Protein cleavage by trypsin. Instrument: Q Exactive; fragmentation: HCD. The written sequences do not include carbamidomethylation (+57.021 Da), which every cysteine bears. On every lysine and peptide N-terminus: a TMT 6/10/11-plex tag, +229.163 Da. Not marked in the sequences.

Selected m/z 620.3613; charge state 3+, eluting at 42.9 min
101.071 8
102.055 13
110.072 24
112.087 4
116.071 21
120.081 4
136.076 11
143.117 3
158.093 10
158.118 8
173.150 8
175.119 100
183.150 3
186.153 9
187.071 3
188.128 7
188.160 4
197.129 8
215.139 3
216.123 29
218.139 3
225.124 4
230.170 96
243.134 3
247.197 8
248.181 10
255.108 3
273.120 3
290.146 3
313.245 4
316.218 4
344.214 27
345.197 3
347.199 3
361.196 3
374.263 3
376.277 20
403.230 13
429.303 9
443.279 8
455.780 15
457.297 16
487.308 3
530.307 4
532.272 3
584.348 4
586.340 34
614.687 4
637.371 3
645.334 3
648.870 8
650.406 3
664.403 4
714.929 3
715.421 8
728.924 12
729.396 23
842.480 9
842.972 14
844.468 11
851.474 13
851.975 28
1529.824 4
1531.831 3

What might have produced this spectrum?
- NLEE[+14.0157]LQKEIDR - high, 90%

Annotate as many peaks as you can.
immonium Q (101.07), immonium E (102.06), immonium R-NH3 (112.09), y1-NH3 (158.09), y1 (175.12), whole tag (230.17), y2-NH3 (273.12), y2 (290.15), a1 (316.22), b1 (344.21), y3 (403.23), a2 (429.30), b2 (457.30), y4 (532.27), b3 (586.34), precursor-NH3+++ (614.69), y8++ (637.37), b7++ (664.40), internal KEID (715.42), b8++ (728.92), b4 (729.40), b5 (842.48), b10++ (842.97)

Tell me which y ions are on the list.
y1, y2, y3, y4 and y8.

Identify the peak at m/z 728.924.
The annotation at m/z 728.924 is b8++, which stands for the first 8 residues (NLEELQKE), charge 2+.

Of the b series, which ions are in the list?
b1, b2, b3, b4, b5, b7, b8 and b10.

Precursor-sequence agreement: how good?
Taking 620.3595 as the calculated m/z, the error equals +3.0 ppm.